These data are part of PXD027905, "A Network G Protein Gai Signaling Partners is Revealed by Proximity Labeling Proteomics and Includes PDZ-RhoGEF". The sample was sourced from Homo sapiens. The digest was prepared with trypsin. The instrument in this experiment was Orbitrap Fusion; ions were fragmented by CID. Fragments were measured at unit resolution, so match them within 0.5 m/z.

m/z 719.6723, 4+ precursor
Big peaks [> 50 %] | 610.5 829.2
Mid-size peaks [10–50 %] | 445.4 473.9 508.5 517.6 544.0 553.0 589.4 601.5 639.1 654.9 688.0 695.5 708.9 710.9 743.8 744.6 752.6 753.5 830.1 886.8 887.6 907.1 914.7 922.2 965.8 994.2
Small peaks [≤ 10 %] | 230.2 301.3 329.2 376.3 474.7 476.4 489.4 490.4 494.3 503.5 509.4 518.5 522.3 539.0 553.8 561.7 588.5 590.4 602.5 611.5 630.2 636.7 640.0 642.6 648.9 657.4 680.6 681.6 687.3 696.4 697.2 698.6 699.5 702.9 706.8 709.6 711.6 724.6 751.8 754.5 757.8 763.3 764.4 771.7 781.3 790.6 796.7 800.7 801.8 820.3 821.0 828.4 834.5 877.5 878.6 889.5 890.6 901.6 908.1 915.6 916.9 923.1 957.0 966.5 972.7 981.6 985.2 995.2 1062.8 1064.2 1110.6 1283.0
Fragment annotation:
376.3 y1
489.4 y2
588.5 y3
914.7 y6
829.2 y11(2+)
886.8 y12(2+)
922.2 y13(2+)
965.8 y14(2+)
994.2 y15(2+)
1062.8 y16(2+)
708.9 y16(3+)
329.2 b1
476.4 b2
589.4 b3
889.5 b5
445.4 b5(2+)
473.9 b6(2+)
517.6 b7(2+)
553.0 b8(2+)
610.5 b9(2+)
639.1 b10(2+)
695.5 b11(2+)
981.6 b14(2+)
654.9 b14(3+)
985.2 y15-18(2+)
301.3 a1
687.3 y8(2+) or b15(3+)
752.6 b4 or b12(2+)
490.4 y2 isotope
590.4 b3 isotope
890.6 b5 isotope
915.6 y6 isotope
Candidate: (+229.16)-VFIYHGSAN(+0.98)GINTK(+229.16)PTQVLK(+229.16)
P(correct): 98%
Runners-up: none close
Mods: a TMT 6/10/11-plex tag on the N-terminus, deamidation on N9, a TMT 6/10/11-plex tag on K14 and a TMT 6/10/11-plex tag on K20
Molecular formula: C124[13C]12H218N29[15N]3O35
Protein's organism: Homo sapiens